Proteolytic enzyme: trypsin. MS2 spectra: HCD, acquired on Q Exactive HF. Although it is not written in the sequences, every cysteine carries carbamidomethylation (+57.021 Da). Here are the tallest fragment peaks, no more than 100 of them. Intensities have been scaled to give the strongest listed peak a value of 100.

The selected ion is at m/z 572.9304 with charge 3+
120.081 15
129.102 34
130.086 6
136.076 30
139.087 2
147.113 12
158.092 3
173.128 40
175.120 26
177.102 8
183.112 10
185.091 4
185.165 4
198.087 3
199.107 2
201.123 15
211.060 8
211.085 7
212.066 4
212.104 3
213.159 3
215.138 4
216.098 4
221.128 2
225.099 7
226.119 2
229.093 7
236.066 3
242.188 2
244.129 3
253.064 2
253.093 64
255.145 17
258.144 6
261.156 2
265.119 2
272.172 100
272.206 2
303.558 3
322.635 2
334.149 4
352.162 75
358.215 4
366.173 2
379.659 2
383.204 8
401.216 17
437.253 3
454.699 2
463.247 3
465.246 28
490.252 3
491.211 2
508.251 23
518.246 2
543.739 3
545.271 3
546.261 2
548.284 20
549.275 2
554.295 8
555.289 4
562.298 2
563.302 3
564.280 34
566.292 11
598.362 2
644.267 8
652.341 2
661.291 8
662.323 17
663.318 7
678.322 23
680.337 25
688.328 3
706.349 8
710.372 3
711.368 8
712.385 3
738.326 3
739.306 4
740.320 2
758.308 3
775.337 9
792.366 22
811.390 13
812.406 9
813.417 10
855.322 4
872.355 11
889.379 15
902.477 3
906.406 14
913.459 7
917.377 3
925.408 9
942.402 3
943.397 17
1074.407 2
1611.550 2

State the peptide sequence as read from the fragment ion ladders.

The precursor at m/z 572.9304 with charge 3+ has a neutral mass of 1715.769 Da.

y fragments, read from the C-terminus, starting with one water and one proton (19.018):
y1 175.120: +156.102 = R
y2 272.172: +97.052 = P
y3 401.216: +129.044 = E
y4 564.280: +163.064 = Y
y5 678.322: +114.042 = N
y6 792.366: +114.044 = N
y7 906.406: +114.040 = N
The gap from the last y ion to the whole peptide (MH+) is 810.37, which corresponds to an unresolved gap

Start at 1.007 (a proton) and follow the b series from the N-terminus:
b2 253.093: +252.086 = a gap that fits D + H (order open)
b3 352.162: +99.069 = V
b4 465.246: +113.084 = L/I
b5 566.292: +101.046 = T
b6 680.337: +114.045 = N
b8 925.408: +245.071 = a gap that fits M + N (order open)

From b 680.337, y 906.406 and the neutral mass: 131.04 = M

From these steps alone: [252.086 Da]VLTNMNNNYEPR. Read L as L or I.

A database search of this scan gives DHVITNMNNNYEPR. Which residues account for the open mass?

252.086 Da is DH, whose residues add up to 252.086.
Calculated mass 1715.769 Da; observed 1715.769 Da.

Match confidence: 0.99
What each peak is: Imm-Y at 136.076 | y1-NH3 at 158.092 | y1 at 175.120 | int(VI-CO) at 185.165 | int(TN-H2O) at 198.087 | int(VI) at 213.159 | int(IT) at 215.138 | int(TN) at 216.098 | a2 at 225.099 | int(NN) at 229.093 | b2 at 253.093 | y2-NH3 at 255.145 | y2 at 272.172 | b3-H2O at 334.149 | b3 at 352.162 | y3-H2O at 383.204 | y3 at 401.216 | a4 at 437.253 | b8-NH3^2 at 454.699 | b4 at 465.246 | y4-H2O at 546.261 | b5-H2O at 548.284 | y4 at 564.280 | b5 at 566.292 | a6 at 652.341 | y5-NH3 at 661.291 | b6-H2O at 662.323 | b6-NH3 at 663.318 | y5 at 678.322 | b6 at 680.337 | y6-NH3 at 775.337 | y6 at 792.366 | y7-NH3 at 889.379 | y7 at 906.406 | b8 at 925.408